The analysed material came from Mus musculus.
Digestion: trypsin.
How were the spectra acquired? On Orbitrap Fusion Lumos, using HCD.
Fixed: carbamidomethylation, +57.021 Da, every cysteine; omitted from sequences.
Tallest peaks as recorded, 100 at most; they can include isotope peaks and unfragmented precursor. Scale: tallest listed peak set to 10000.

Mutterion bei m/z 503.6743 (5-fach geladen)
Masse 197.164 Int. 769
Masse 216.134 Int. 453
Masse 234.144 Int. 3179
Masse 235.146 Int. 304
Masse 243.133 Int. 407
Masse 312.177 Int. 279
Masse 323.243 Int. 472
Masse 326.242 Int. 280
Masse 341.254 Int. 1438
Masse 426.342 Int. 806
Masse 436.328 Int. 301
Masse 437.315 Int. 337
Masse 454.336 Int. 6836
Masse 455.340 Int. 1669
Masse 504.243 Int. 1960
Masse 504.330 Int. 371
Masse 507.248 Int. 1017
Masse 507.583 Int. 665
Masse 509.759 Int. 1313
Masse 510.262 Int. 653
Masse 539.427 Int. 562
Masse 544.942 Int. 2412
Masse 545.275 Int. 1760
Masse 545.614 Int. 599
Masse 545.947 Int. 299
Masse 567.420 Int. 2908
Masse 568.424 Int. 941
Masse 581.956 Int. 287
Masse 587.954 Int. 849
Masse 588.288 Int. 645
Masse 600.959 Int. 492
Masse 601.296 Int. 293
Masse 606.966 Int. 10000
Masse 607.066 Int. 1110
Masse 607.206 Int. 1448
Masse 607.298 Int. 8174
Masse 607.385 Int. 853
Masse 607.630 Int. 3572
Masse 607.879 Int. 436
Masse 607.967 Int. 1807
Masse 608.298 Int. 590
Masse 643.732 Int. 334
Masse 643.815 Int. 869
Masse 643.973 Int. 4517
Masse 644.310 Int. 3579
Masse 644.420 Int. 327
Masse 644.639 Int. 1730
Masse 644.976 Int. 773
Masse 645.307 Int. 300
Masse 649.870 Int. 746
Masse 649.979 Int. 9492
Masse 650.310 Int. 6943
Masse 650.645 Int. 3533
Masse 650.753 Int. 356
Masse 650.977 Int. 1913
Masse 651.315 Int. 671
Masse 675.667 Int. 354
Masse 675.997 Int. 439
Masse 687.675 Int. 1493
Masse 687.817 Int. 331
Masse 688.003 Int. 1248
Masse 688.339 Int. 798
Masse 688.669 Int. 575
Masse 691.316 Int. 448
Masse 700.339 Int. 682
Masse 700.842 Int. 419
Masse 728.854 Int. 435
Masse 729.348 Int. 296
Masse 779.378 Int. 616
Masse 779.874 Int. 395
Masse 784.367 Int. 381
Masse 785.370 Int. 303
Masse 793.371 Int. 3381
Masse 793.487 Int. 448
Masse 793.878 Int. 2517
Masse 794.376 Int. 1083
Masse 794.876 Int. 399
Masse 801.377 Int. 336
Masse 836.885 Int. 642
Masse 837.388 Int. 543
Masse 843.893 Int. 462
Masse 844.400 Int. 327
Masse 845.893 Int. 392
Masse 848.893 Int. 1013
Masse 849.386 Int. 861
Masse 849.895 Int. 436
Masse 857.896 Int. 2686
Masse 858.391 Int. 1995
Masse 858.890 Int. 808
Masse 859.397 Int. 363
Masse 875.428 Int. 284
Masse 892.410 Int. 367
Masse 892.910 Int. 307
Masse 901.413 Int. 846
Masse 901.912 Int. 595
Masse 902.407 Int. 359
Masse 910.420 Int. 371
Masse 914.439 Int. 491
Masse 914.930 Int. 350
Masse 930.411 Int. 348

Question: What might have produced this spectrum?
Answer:
1. KLVILEGELERSEERAEVAESK [almost certain]

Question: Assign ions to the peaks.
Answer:
234.144	y2
509.759	y9^2
507.248	y13^3
544.942	y14^3
587.954	y15^3
606.966	y16^3
649.979	y17^3
687.675	y18^3
341.254	b3
454.336	b4
567.420	b5
216.134	y2-H2O
901.413	y16-NH3^2
323.243	b3-H2O
436.328	b4-H2O
437.315	b4-NH3
426.342	a4
539.427	a5
243.133	int. LE
326.242	int. LVI
235.146	y2+i
455.340	b4+i
507.583	y13^3+i
510.262	y9^2+i
545.275	y14^3+i
545.614	y14^3+2i
545.947	y14^3+3i
568.424	b5+i
588.288	y15^3+i
607.298	y16^3+i
607.630	y16^3+2i
607.967	y16^3+3i
650.310	y17^3+i
650.645	y17^3+2i
650.977	y17^3+3i
901.912	y16-NH3^2+i
902.407	y16-NH3^2+2i